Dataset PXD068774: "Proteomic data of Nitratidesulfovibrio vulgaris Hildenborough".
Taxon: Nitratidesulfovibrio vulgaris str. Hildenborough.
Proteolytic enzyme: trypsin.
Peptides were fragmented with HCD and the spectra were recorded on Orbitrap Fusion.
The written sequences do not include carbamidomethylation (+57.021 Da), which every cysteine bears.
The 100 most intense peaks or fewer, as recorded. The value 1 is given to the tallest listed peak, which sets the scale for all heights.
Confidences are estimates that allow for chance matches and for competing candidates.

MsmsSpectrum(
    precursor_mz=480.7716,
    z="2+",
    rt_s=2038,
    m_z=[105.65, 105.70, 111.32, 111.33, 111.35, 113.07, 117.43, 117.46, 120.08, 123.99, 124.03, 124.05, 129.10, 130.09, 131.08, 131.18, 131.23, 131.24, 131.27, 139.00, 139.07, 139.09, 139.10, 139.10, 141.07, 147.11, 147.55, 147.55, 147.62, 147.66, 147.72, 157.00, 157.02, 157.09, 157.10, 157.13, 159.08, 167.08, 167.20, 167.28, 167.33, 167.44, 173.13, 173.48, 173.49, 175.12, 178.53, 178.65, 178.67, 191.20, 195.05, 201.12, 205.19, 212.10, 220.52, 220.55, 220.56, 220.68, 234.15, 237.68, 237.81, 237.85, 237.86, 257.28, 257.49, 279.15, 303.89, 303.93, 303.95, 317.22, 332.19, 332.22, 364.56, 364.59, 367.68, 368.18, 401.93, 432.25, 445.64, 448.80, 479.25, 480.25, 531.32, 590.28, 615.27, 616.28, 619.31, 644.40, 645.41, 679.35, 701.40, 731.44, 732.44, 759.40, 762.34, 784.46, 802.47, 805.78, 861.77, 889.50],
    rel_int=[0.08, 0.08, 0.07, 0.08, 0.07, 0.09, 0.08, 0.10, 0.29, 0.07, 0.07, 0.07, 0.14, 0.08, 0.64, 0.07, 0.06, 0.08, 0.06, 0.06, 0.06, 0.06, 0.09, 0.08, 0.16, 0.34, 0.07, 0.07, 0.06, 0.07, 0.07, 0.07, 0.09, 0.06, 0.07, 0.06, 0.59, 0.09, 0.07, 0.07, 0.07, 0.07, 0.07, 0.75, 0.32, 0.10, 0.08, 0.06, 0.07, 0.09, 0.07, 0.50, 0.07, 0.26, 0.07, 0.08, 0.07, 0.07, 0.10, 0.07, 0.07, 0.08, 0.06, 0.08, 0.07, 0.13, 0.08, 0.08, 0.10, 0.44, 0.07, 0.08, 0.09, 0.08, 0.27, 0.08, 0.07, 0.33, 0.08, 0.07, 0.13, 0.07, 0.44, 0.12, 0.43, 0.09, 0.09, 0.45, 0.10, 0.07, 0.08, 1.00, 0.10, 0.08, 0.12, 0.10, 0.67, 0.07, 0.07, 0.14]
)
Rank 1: ASASLVDGIK
Assignment confidence: confident
Modified residues: none | Chemical formula: C41H73N11O15 | Calculated monoisotopic mass: 959.5288 Da | Precursor error: -0.1 ppm | Explained intensity: 41% | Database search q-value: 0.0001 | Source protein: Ribosome-recycling factor (frr, Q72DQ9) | Protein's organism: Nitratidesulfovibrio vulgaris | Stretches of unproven order: G8-I9
Annotation: y(7) 731.44, y(8) 802.47, a(2) 131.08, b(2) 159.08, y(6) 644.40, y(3) 317.22, y(5) 531.32, y(1) 147.11, y(4) 432.25, b(3)-H2O 212.10, b(2)-H2O 141.07, y(9) 889.50, y(1)-H2O 129.10, y(6)+i 645.41, y(8)-H2O 784.46, y(7)+i 732.44, y(1)-NH3 130.09